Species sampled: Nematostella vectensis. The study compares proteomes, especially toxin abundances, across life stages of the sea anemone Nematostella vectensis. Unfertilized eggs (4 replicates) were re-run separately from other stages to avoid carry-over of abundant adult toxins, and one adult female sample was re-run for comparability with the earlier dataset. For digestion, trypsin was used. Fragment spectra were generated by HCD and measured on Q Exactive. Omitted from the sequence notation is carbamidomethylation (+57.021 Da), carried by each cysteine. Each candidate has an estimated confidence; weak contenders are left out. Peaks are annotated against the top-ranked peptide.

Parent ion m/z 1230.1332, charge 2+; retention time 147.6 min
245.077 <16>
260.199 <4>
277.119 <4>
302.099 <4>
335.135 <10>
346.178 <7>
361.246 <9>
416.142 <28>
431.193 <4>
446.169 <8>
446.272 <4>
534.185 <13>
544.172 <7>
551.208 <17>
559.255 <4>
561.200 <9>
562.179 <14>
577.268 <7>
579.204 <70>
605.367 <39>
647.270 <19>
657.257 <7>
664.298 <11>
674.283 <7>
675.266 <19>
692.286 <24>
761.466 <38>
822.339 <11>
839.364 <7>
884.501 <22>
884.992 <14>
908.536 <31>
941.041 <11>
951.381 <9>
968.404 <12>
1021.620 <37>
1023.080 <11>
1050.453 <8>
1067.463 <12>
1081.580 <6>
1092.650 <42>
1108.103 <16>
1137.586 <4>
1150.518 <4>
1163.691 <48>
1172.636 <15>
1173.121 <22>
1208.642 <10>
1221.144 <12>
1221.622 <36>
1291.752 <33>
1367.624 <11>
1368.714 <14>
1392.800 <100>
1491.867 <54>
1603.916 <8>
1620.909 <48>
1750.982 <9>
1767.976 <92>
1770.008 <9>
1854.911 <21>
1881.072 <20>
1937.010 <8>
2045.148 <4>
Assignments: 260.199: y2 +IK; 361.246: y3 +T; 605.367: y5 +PF; 761.466: y6 +R; 908.536: y7 +F; 1021.620: y8 +L; 1092.650: y9 +A; 1163.691: y10 +A; 1291.752: y11 +Q; 1392.800: y12 +T; 1491.867: y13 +V; 1620.909: y14 +E; 1767.976: y15 +F; 884.501: y15++; 1881.072: y16 +I; 941.041: y16++; 1108.103: y19++ +GNY; 1172.636: y20++ +E; 245.077: b2 +DE; 302.099: b3 +G; 416.142: b4 +N; 579.204: b5 +Y; 692.286: b6 +I; 839.364: b7 +F; 968.404: b8 +E; 1067.463: b9 +V; 1367.624: b12 +TQA; 1854.911: b16; 1603.916: y14-NH3; 1750.982: y15-NH3; 561.200: b5-H2O; 562.179: b5-NH3; 674.283: b6-H2O; 675.266: b6-NH3; 822.339: b7-NH3; 951.381: b8-NH3; 1050.453: b9-NH3; 1150.518: b10-H2O; 551.208: a5; 664.298: a6; 1221.144: p-H2O++; 1221.622: p-NH3++; 277.119: int(FE); 335.135: int(GNY); 346.178: int(PFT)
Assignment: DEGNYIFEVTQAALFRPFTIK, firm
Elemental formula: C115H171N27O33
Matched intensity: 86%
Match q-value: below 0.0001
Protein match: Uncharacterized protein (NEMVEDRAFT_v1g241555, A7RYG2)
Position in protein: 264-284
Measured neutral mass: 2458.252 Da
Order taken from the database: P17-F18, I20-K21